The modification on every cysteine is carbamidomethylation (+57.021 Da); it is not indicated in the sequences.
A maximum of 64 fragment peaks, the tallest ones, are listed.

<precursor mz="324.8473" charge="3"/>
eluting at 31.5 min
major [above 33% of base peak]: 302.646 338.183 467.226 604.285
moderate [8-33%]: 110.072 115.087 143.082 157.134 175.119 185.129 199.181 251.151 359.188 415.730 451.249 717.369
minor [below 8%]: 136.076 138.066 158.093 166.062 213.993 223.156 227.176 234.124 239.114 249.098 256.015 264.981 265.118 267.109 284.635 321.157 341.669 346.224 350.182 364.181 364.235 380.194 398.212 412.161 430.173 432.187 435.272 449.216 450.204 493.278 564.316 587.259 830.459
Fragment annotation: 110.072 is immonium H | 115.087 is a2+ | 136.076 is immonium Y | 143.082 is b2+ | 157.134 is internal-AL-CO | 158.093 is y1-NH3+ | 175.119 is y1+ | 185.129 is internal-AL | 199.181 is internal-LL-CO | 223.156 is internal-LH-CO | 227.176 is internal-LL | 239.114 is internal-HE-CO | 249.098 is internal-HE-H2O | 251.151 is internal-LH | 267.109 is internal-HE | 302.646 is y4++ | 321.157 is y2-NH3+ | 338.183 is y2+ | 350.182 is y5-H2O++ | 359.188 is y5++ | 364.235 is internal-LLH | 380.194 is internal-LHE | 412.161 is internal-HEY-H2O | 415.730 is y6++ | 430.173 is internal-HEY | 435.272 is internal-ALLH | 449.216 is y3-H2O+ | 450.204 is y3-NH3+ | 451.249 is y7++ | 467.226 is y3+ | 493.278 is internal-LLHE | 587.259 is y4-NH3+ | 604.285 is y4+ | 717.369 is y5+ | 830.459 is y6+
Candidate: AALLHEYR (confidence 99%)
PTMs: none
Theoretical neutral mass: 971.5189 Da
Share of listed intensity explained: 95%
Bonds covered: 7 of 7
Protein: Cerebral cavernous malformations 2 protein (CCM2, Q9BSQ5)
Species: Homo sapiens
Neutral mass: 971.520 Da
Residues the ladder does not order: none

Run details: Sample source (organism): Homo sapiens. Fragmentation = HCD.